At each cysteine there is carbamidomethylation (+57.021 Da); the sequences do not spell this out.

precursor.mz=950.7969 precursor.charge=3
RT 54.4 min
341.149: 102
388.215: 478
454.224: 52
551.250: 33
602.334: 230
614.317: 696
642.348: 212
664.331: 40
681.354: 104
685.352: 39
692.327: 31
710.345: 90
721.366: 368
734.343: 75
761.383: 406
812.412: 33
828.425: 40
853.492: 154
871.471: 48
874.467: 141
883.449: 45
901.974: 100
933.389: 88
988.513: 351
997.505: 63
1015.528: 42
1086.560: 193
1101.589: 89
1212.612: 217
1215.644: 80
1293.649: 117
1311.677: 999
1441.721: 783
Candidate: KVVGSMPTAGSAGS[+79.9663]VPENLNLFPEPGSK 0.85
Modified residues: phosphorylation on S14
Mass error: +0.6 ppm
Explained intensity: 81%
Bond coverage: 12 of 27
Protein match: Stromal membrane-associated protein 2 (SMAP2, Q8WU79)
Protein positions: 227-254
Species: Homo sapiens
Precursor neutral mass: 2849.369 Da
Stretches of unproven order: K1-M6, P7-A9, G10-S11, G13-V15, P16-E17, P23-E24, P25-K28
Peaks accounted for: 388.215 y4, 602.334 b6, 614.317 y6, 664.331 y12-NH3++, 681.354 int PENLNL, 721.366 y13++, 761.383 y7, 871.471 b9, 874.467 y8, 988.513 y9, 997.505 b11-H2O, 1015.528 b11, 1086.560 b12, 1101.589 y10, 1212.612 b14-H3PO4, 1215.644 y11, 1311.677 b15-H3PO4, 1441.721 y13

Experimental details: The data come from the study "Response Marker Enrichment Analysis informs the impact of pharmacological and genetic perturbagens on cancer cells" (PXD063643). The sample comes from Homo sapiens. This study builds and validates an enrichment method, Response Marker Enrichment Analysis, for inferring the effects of drugs on cancer cells from proteomics data. In this phosphoproteomics set, three acute myeloid leukaemia cell lines (P31/FUJ, MV4-11, HL-60) were treated with cytarabine for 2, 6 or 24 hours or left as controls, in triplicate, to build compound activity marker signatures. Enzyme used for proteolysis: trypsin. The instrument was Q Exactive.